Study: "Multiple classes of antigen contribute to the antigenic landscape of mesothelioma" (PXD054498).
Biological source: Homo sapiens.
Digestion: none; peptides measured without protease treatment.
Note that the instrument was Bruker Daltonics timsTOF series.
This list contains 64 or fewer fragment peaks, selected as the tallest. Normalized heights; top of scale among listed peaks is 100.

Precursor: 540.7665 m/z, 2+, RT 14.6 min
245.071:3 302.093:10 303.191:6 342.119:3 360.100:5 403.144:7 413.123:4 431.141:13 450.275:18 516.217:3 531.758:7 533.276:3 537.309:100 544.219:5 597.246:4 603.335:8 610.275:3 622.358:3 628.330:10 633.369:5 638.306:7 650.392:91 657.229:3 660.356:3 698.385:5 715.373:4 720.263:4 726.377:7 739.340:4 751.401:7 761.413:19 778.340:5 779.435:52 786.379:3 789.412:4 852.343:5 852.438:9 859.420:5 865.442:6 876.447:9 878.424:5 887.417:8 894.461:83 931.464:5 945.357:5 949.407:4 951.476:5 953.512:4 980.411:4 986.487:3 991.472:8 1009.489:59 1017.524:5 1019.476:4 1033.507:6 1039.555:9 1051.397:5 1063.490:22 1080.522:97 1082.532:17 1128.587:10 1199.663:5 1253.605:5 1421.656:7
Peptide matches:
  ADDELSFKR 99%
Elemental formula: C46H73N13O17; Calculated mass: 1079.5247 Da; Mass error: -5.8 ppm; Intensity explained: 69%; Cleavages seen: 6 of 8; Observed mass: 1079.518 Da; Order not fixed by the main ion series: F7-R9
Fragment annotation:
245.071 3 DE internal
302.093 10 b3
303.191 6 n/a
342.119 3 n/a
360.100 5 DDE internal
403.144 7 a4
413.123 4 b4-H2O
431.141 13 b4
450.275 18 y3
516.217 3 n/a
531.758 7 p-H2O++
533.276 3 n/a
537.309 100 y4
544.219 5 b5
597.246 4 n/a
603.335 8 n/a
610.275 3 n/a
622.358 3 n/a
628.330 10 n/a
633.369 5 y5-NH3
638.306 7 n/a
650.392 91 y5
657.229 3 n/a
660.356 3 n/a
698.385 5 n/a
715.373 4 n/a
720.263 4 n/a
726.377 7 n/a
739.340 4 n/a
751.401 7 n/a
761.413 19 y6-H2O
778.340 5 n/a
779.435 52 y6
786.379 3 n/a
789.412 4 n/a
852.343 5 n/a
852.438 9 n/a
859.420 5 n/a
865.442 6 n/a
876.447 9 y7-H2O
878.424 5 n/a
887.417 8 n/a
894.461 83 y7
931.464 5 n/a
945.357 5 n/a
949.407 4 n/a
951.476 5 n/a
953.512 4 n/a
980.411 4 n/a
986.487 3 n/a
991.472 8 y8-H2O
1009.489 59 y8
1017.524 5 n/a
1019.476 4 n/a
1033.507 6 n/a
1039.555 9 n/a
1051.397 5 n/a
1063.490 22 n/a
1080.522 97 p
1082.532 17 n/a
1128.587 10 n/a
1199.663 5 n/a
1253.605 5 n/a
1421.656 7 n/a